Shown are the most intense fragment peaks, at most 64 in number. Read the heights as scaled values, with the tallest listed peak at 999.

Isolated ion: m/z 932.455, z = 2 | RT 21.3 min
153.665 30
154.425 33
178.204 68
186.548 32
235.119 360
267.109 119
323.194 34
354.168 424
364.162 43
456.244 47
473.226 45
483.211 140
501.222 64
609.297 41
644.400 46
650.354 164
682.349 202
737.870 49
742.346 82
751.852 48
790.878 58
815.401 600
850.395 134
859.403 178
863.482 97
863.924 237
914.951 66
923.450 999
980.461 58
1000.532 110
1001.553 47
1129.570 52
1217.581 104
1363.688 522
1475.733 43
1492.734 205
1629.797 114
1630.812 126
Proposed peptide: HPHEPHEHGRPPPPDK
Certainty: near certain, 99%
Other contenders: -
Modifications: none
Elemental formula: C82H118N28O23
Theoretical neutral mass: 1862.8925 Da
Intensity explained: 86%
Backbone bonds with an ion: 10 of 15
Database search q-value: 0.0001
Precursor neutral mass: 1862.895 Da
Residues whose order the peaks leave open: P5-H6, G9-R10, P13-D15
Fragment annotation:
153.665 30 ?
154.425 33 ?
178.204 68 ?
186.548 32 ?
235.119 360 b2
267.109 119 internal HE
323.194 34 ?
354.168 424 b3-H2O
364.162 43 internal PHE
456.244 47 y4
473.226 45 a4
483.211 140 b4-H2O
501.222 64 b4
609.297 41 ?
644.400 46 ?
650.354 164 y6
682.349 202 y12^2+
737.870 49 y13-H2O^2+
742.346 82 ?
751.852 48 ?
790.878 58 ?
815.401 600 y14^2+
850.395 134 b15-H2O^2+
859.403 178 b15^2+
863.482 97 y8
863.924 237 y15^2+
914.951 66 ?
923.450 999 precursor-H2O^2+
980.461 58 ?
1000.532 110 y9
1001.553 47 ?
1129.570 52 y10
1217.581 104 ?
1363.688 522 y12
1475.733 43 ?
1492.734 205 y13
1629.797 114 y14
1630.812 126 y14 isotope

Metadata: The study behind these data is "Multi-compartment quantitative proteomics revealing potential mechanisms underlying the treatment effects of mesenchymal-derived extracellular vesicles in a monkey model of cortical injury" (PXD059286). The origin of the sample is Macaca mulatta. Sample details: material: depleted plasma; health: cortical injury of primary motor cortex; time: 14 days after injury (before second infusion). The proteins underwent trypsin digestion. MS2 spectra: HCD, acquired on Orbitrap Fusion Lumos.